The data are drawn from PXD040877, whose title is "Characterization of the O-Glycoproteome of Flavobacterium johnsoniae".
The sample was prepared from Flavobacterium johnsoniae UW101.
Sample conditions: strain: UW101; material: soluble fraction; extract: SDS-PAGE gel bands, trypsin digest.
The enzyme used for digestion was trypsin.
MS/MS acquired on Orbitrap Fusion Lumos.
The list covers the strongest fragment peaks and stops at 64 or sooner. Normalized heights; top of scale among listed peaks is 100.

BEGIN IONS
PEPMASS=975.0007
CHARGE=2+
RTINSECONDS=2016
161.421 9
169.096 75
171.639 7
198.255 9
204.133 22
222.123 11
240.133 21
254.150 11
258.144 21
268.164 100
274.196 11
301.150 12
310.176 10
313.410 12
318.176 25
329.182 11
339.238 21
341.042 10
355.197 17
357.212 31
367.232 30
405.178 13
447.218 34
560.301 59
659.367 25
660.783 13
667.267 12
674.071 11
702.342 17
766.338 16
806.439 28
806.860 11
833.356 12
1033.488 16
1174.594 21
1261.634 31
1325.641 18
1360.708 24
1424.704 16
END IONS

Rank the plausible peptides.
1. EKPAVVSGM[Oxidation]DLFVIENGK (prob. 99%)

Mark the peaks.
  204.133 y2
  240.133 b2-18
  258.144 b2
  268.164 internal PAV
  301.150 y3-17
  318.176 y3
  355.197 b3
  357.212 internal AVVS
  367.232 internal PAVV
  447.218 y4
  560.301 y5
  659.367 y6
  806.439 y7
  1261.634 y12-64
  1325.641 y12
  1360.708 y13-64
  1424.704 y13

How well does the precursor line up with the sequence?
The computed m/z is 975.0061; the error is therefore -5.5 ppm.

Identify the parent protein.
Glyoxalase/bleomycin resistance protein/dioxygenase (Fjoh_3191, A5FF04), residues 306 to 323.

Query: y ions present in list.
y2, y3, y4, y5, y6, y7, y12 and y13.